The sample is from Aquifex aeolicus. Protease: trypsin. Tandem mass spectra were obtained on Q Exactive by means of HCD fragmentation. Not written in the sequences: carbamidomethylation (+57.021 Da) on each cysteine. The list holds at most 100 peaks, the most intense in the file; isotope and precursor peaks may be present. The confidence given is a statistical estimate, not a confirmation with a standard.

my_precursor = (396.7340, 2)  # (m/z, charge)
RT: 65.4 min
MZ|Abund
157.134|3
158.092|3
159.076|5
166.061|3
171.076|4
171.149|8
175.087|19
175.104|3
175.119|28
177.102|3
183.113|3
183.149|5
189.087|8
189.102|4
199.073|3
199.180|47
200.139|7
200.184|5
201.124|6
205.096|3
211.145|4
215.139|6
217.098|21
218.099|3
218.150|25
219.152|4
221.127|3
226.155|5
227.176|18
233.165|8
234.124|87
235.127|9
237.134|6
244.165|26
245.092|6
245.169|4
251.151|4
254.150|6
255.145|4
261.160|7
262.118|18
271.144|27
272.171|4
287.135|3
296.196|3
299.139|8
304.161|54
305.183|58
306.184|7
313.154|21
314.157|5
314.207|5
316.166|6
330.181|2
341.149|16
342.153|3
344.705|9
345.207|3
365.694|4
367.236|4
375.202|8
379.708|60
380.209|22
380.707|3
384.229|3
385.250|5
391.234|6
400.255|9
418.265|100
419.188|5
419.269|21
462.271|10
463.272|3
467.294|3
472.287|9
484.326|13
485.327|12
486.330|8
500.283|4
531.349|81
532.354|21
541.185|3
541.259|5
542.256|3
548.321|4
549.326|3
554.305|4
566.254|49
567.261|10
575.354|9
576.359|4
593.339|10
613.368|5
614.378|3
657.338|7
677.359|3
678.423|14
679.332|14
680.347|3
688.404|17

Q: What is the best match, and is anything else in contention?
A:
- NFLLSAK (prob. 98%)

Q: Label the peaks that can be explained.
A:
* 218.150 = y2
* 305.183 = y3
* 418.265 = y4
* 531.349 = y5
* 678.423 = y6
* 262.118 = b2
* 375.202 = b3
* 200.139 = y2-H2O
* 201.124 = y2-NH3
* 400.255 = y4-H2O
* 245.092 = b2-NH3
* 234.124 = a2
* 296.196 = int. LLS-H2O
* 314.207 = int. LLS
* 219.152 = y2 isotope
* 235.127 = a2 isotope
* 306.184 = y3 isotope
* 419.269 = y4 isotope
* 532.354 = y5 isotope

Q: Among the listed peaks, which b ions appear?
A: b2 and b3.

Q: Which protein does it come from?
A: Beta sliding clamp (dnaN, O67725), residues 32 to 38.

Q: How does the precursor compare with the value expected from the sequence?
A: Computed m/z 396.7343, giving -0.9 ppm error.

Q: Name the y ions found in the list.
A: y2, y3, y4, y5 and y6.